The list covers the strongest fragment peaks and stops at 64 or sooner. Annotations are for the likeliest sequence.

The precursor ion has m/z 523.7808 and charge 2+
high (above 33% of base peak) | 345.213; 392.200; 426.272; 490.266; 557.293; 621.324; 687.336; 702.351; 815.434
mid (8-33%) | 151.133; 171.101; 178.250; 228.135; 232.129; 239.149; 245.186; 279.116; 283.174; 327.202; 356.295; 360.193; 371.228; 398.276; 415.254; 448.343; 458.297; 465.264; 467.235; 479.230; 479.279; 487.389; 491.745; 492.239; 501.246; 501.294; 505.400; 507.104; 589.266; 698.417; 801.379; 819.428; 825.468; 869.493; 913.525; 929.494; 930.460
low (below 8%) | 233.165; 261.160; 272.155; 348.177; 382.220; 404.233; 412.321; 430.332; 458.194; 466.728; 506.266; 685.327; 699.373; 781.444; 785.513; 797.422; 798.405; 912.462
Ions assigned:
228.135 b2+
232.129 y2+
327.202 y3-H2O+
345.213 y3+
458.297 y4+
589.266 b5+
685.327 b6-NH3+
702.351 b6+
797.422 b7-H2O+
798.405 b7-NH3+
815.434 b7+
819.428 y7+
Top candidate: NLTEMLLNV
Match confidence: 99%
Other possibilities: n/a
PTMs: none; Theoretical neutral mass: 1045.5478 Da; Mass error: -0.7 ppm; Intensity explained: 22%; Bonds covered: 4 of 8; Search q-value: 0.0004; Protein: Ras and Rab interactor 3 (RIN3, Q8TB24); Position in protein: 799-807; Protein's organism: Homo sapiens; Neutral mass: 1045.547 Da; Order taken from the database: N1-L2, T3-M5, N8-V9

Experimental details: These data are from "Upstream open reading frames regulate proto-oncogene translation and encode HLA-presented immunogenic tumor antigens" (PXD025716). The material is from Homo sapiens. No protease step here; the peptides were measured undigested. Fragmentation used: CID.